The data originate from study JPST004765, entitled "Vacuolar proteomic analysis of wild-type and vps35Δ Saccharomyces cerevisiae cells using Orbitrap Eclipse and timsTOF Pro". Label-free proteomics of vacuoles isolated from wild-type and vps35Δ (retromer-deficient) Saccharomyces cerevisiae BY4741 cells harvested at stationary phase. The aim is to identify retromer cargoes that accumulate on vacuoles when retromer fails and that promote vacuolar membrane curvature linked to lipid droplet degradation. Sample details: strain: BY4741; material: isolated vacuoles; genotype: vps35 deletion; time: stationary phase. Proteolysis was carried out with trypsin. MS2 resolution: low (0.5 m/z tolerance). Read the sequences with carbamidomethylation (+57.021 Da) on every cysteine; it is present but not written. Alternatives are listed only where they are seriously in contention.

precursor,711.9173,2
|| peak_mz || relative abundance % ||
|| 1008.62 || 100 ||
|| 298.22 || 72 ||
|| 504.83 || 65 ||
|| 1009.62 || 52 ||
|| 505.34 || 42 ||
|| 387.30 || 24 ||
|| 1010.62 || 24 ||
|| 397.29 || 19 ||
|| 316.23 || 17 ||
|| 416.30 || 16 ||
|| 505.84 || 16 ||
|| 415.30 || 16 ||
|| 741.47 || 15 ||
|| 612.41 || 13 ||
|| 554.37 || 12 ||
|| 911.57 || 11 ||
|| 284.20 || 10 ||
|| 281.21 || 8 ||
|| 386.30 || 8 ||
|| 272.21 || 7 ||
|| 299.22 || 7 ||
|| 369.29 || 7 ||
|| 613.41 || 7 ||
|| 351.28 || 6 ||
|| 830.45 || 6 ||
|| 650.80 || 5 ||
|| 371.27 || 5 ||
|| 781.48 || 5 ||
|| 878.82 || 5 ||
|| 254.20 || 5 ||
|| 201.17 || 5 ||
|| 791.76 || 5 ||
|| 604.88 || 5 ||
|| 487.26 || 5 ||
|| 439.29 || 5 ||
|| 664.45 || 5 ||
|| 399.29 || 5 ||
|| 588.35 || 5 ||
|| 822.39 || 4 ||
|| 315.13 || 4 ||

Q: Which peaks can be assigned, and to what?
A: y(9)+ = 1008.62, b(3)-H2O+ = 298.22, y(9)++ = 504.83, y(9)+ iso1 = 1009.62, a(4)+ = 387.30, b(4)-H2O+ = 397.29, b(3)+ = 316.23, b(4)+ = 415.30, y(6)+ = 741.47, y(5)+ = 612.41, y(10)++ = 554.37, y(8)+ = 911.57, y(5)+ iso1 = 613.41, y(6)++ = 371.27, y(11)++ = 604.88, b(7)-H2O+ = 664.45

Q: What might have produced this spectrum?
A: ITTVPGLENIRPL (prob. 99%)

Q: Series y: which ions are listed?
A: y5, y6, y8, y9, y10 and y11.

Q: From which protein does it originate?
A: MAP-homologous protein 1 (MHP1, P43638), residues 434 to 446.